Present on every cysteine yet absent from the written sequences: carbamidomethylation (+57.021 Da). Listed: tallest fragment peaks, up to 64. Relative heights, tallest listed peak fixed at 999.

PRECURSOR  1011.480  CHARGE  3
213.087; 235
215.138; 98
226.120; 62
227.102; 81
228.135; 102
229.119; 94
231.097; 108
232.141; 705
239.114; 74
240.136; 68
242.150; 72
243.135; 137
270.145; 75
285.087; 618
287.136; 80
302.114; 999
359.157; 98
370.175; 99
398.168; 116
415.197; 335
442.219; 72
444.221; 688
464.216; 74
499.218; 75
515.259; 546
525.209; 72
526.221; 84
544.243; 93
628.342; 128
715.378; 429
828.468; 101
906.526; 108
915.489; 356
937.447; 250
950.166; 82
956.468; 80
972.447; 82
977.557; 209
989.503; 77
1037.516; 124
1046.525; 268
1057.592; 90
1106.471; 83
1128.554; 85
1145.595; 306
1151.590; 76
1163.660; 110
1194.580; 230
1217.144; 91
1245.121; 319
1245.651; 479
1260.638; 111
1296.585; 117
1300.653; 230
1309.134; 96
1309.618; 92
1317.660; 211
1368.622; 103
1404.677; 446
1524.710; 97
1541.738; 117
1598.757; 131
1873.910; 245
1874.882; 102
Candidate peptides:
* WDIETGQQTVGFAGHSGDVMSLSLAPDGR at M+1, probability 40%
* WDIETGQQ[Deamidated]TVGFAGHSGDVMSLSLAPDGR, probability 25%
* WDIETGQ[Deamidated]QTVGFAGHSGDVMSLSLAPDGR, probability 25%
Protein match: Guanine nucleotide-binding protein G(I)/G(S)/G(T) subunit beta-2 (GNB2, P62879)
Protein positions: 169-197
Taxon: Homo sapiens
Observed mass: 3031.418 Da (M+1 peak)
Explained peaks, assuming the first:
213.087; 235 <internal-PD>
215.138; 98 <internal-IE-CO>
226.120; 62 <none>
227.102; 81 <none>
228.135; 102 <none>
229.119; 94 <internal-DI>
231.097; 108 <internal-ET>
232.141; 705 <y2>
239.114; 74 <none>
240.136; 68 <none>
242.150; 72 <none>
243.135; 137 <internal-IE>
270.145; 75 <none>
285.087; 618 <none>
287.136; 80 <internal-TGQ>
302.114; 999 <b2>
359.157; 98 <internal-SGDV>
370.175; 99 <none>
398.168; 116 <none>
415.197; 335 <b3>
442.219; 72 <none>
444.221; 688 <y4>
464.216; 74 <none>
499.218; 75 <none>
515.259; 546 <y5>
525.209; 72 <none>
526.221; 84 <b4-H2O>
544.243; 93 <b4>
628.342; 128 <y6>
715.378; 429 <y7>
828.468; 101 <y8>
906.526; 108 <none>
915.489; 356 <y9>
937.447; 250 <y19++>
950.166; 82 <none>
956.468; 80 <none>
972.447; 82 <none>
977.557; 209 <none>
989.503; 77 <none>
1037.516; 124 <y21++>
1046.525; 268 <y10>
1057.592; 90 <none>
1106.471; 83 <none>
1128.554; 85 <y11-NH3>
1145.595; 306 <y11>
1151.590; 76 <none>
1163.660; 110 <none>
1194.580; 230 <none>
1217.144; 91 <none>
1245.121; 319 <none>
1245.651; 479 <none>
1260.638; 111 <y12>
1296.585; 117 <none>
1300.653; 230 <none>
1309.134; 96 <y26++>
1309.618; 92 <none>
1317.660; 211 <y13>
1368.622; 103 <none>
1404.677; 446 <y14>
1524.710; 97 <y15-NH3>
1541.738; 117 <y15>
1598.757; 131 <y16>
1873.910; 245 <y19>
1874.882; 102 <none>

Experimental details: Sample: Homo sapiens. The sample: material: colon mucosa biopsy (sigmoid); clinical group: ulcerative colitis (non-inflamed tissue); method: nanoLC C18, Q Exactive Plus, positive DDA, label-free. Fragmentation technique: HCD.